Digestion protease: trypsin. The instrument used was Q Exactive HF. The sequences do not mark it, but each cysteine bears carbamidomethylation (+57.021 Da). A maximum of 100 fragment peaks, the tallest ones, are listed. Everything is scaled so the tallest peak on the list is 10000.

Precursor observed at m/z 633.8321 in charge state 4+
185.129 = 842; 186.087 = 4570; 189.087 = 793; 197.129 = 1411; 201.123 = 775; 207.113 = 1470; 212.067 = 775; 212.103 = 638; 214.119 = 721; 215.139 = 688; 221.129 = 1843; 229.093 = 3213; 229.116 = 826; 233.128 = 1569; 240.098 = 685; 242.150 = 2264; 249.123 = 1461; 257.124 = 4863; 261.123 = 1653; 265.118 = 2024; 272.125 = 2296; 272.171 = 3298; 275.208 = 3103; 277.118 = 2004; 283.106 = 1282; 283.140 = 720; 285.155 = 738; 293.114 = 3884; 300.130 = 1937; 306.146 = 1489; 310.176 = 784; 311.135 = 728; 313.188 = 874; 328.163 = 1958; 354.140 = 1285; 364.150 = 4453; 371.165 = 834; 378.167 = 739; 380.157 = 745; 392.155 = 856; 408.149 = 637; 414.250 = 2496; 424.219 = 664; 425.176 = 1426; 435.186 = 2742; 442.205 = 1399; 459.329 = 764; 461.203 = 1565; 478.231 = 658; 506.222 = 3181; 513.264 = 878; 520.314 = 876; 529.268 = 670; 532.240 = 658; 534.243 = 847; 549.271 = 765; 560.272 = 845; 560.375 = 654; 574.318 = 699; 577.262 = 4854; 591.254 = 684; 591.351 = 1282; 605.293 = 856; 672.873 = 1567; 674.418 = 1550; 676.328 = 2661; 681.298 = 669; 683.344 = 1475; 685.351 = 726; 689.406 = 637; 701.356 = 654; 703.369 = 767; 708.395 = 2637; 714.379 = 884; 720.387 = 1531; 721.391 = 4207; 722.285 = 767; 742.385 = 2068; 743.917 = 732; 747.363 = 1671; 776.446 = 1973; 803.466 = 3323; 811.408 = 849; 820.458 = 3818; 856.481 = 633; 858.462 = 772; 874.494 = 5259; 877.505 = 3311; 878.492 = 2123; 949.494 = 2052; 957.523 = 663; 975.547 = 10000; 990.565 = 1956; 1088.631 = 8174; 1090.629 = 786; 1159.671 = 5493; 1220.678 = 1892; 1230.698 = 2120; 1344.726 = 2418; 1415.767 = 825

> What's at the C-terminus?
The residue is lysine (K).

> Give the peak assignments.
- y2, 275.208
- y4, 459.329
- y5, 560.375
- y6, 674.418
- y7, 803.466
- y8, 874.494
- y9, 975.547
- y10, 1088.631
- y11, 1159.671
- y12, 1230.698
- y13, 1344.726
- y13^2, 672.873
- y14, 1415.767
- y14^2, 708.395
- y15^2, 743.917
- b3, 306.146
- b4, 435.186
- b5, 506.222
- b6, 577.262
- b7, 676.328
- b8, 747.363
- y8-H2O, 856.481
- y9-H2O, 957.523
- a5, 478.231
- int AAV, 242.150
- int AAN, 257.124
- int EAA, 272.125
- int ANN, 300.130
- int AAVA, 313.188
- int AANA, 328.163
- int AYE, 364.150
- int AANN, 371.165

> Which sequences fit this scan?
AAYEAAVAANNAANAALTAENTAIKK (confident, 99%)

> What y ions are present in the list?
y2, y4, y5, y6, y7, y8, y9, y10, y11, y12, y13, y14 and y15.